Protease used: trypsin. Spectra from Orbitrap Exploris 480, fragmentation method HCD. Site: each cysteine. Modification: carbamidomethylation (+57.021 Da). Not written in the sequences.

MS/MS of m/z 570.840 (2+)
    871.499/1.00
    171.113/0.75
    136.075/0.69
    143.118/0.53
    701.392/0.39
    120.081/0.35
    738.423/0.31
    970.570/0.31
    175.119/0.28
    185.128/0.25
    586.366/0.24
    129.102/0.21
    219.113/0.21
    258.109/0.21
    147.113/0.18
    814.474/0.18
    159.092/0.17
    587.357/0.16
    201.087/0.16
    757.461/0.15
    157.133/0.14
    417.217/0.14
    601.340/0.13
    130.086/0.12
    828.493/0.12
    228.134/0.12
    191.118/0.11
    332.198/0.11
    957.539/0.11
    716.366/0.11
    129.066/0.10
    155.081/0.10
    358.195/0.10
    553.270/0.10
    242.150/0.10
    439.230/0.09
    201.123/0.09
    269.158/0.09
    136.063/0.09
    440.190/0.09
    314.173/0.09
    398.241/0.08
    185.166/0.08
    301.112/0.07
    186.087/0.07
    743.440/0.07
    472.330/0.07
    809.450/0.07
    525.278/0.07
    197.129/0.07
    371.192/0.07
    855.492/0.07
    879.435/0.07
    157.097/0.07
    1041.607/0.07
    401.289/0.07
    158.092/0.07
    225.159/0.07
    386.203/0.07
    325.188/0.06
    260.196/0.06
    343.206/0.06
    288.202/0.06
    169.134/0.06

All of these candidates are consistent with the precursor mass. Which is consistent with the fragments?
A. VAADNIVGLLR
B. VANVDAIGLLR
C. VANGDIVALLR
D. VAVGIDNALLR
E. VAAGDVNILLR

D, VAVGIDNALLR.

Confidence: confident, 99%
Ion assignments: 175.119 is y1, 288.202 is y2, 401.289 is y3, 472.330 is y4, 586.366 is y5, 701.392 is y6, 814.474 is y7, 871.499 is y8, 970.570 is y9, 1041.607 is y10, 171.113 is b2, 158.092 is y1-NH3, 143.118 is a2, 228.134 is internal AVG, 301.112 is internal DNA